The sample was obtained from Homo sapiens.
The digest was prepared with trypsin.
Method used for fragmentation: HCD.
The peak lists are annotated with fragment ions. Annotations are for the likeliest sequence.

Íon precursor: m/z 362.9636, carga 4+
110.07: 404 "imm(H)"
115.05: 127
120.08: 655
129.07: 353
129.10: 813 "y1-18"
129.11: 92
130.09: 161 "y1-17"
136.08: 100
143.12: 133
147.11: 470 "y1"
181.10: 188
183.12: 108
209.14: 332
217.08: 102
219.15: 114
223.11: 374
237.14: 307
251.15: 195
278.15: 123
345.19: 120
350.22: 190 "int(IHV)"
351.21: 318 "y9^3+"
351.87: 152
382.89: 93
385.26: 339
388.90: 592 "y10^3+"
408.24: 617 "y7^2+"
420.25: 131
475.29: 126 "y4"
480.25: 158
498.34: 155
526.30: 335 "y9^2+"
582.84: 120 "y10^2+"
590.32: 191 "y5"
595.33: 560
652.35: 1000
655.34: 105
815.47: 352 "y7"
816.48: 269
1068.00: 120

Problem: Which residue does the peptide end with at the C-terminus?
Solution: Lysine, i.e. K.

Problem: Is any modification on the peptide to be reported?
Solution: No, there is none to report.

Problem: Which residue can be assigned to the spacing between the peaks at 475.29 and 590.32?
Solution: Observed difference: 115.03. Matching residue: aspartate (D). Residue mass: 115.03.

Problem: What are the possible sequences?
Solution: NGLIHVPKDLSQK
Assignment confidence: near certain